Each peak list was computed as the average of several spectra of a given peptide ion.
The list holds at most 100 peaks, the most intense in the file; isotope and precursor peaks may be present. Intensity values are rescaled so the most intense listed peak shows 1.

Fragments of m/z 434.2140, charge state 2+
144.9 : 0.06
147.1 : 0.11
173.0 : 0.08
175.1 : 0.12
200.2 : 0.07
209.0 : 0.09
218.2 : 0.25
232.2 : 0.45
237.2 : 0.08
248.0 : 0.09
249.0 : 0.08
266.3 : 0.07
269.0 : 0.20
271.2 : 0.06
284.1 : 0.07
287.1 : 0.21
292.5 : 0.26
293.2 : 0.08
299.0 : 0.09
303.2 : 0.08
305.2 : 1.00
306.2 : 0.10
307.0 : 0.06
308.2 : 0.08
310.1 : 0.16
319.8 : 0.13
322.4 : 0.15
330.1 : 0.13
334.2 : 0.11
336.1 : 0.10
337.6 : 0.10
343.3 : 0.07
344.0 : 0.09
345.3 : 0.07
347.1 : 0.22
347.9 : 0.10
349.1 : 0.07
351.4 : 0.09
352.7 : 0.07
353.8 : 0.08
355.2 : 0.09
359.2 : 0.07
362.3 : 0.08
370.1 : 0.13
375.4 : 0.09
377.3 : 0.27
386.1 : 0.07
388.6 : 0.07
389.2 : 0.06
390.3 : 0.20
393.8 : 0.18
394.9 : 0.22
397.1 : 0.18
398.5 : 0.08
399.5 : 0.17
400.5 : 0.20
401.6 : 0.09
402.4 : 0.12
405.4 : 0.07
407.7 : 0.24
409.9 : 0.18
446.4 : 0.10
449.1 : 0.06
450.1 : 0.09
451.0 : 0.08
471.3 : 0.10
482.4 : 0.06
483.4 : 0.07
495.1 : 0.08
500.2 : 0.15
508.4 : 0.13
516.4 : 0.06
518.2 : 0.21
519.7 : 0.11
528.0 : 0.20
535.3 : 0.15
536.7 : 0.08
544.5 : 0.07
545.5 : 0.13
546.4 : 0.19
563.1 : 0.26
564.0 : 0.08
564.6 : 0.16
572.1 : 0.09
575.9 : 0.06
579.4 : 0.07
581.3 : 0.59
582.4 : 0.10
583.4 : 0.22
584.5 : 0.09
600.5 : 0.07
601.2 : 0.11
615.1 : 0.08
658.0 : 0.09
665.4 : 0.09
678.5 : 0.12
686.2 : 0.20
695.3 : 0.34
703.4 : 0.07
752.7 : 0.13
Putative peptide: DGNYISAK - 0.99
Modified residues: none
Molecular formula: C37H58N10O14
Calculated monoisotopic mass: 866.4134 Da
Share of listed intensity explained: 22%
Source protein: Glutamate synthase [NADH] (glt1, Q9C102)
Residues: 1889-1896
Assignments:
147.1 → y1
173.0 → b2
200.2 → y2-H2O
218.2 → y2
269.0 → b3-H2O
287.1 → b3
305.2 → y3
450.1 → b4
581.3 → y5
582.4 → y5 M+1
695.3 → y6

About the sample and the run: Sample organism: Schizosaccharomyces pombe. Ion dissociation was performed by CID. Fragment m/z values are accurate only to about 0.5.